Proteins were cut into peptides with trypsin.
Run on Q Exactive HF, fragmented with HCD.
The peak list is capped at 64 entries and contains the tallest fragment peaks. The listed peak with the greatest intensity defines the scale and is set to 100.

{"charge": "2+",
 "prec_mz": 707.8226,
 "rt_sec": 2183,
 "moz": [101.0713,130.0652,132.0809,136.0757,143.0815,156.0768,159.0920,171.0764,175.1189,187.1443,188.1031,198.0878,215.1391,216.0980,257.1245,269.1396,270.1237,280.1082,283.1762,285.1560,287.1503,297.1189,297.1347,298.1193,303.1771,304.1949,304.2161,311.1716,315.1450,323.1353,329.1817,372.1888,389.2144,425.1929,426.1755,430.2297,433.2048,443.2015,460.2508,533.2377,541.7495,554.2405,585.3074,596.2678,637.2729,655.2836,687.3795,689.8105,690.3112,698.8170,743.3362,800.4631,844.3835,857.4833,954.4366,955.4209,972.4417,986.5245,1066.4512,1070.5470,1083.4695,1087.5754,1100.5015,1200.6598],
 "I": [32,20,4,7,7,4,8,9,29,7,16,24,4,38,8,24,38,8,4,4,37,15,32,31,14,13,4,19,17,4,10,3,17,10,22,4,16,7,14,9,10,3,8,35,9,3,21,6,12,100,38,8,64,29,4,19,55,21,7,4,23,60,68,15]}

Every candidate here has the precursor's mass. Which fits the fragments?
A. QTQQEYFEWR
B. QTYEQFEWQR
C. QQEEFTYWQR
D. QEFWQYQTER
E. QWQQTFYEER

Selected: E, QWQQTFYEER. b and y ions matched to peaks: 1 for A, 2 for B, 3 for C, 1 for D and 9 for E.

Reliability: 99%
Peak annotations: 101.07 (a1) | 136.08 (Imm-Y) | 159.09 (Imm-W) | 175.12 (y1) | 257.12 (QQ internal) | 287.15 (a2) | 297.13 (b2-H2O) | 298.12 (b2-NH3) | 315.15 (b2) | 425.19 (b3-H2O) | 426.18 (b3-NH3) | 433.20 (y3) | 443.20 (b3) | 541.75 (y8-H2O^2+) | 554.24 (b4-NH3) | 596.27 (y4) | 655.28 (b5-NH3) | 698.82 (precursor-H2O^2+) | 743.34 (y5) | 844.38 (y6) | 954.44 (y7-H2O) | 955.42 (y7-NH3) | 972.44 (y7) | 1083.47 (y8-NH3) | 1100.50 (y8)
Probable co-eluting peptide: NTITEGINLANQK (2+, m/z 708.38): 216.10 (b2) | 329.18 (b3) | 389.21 (y3) | 430.23 (b4) | 460.25 (y4) | 687.38 (y6) | 800.46 (y7) | 857.48 (y8) | 986.52 (y9) | 1087.58 (y10) | 1200.66 (y11)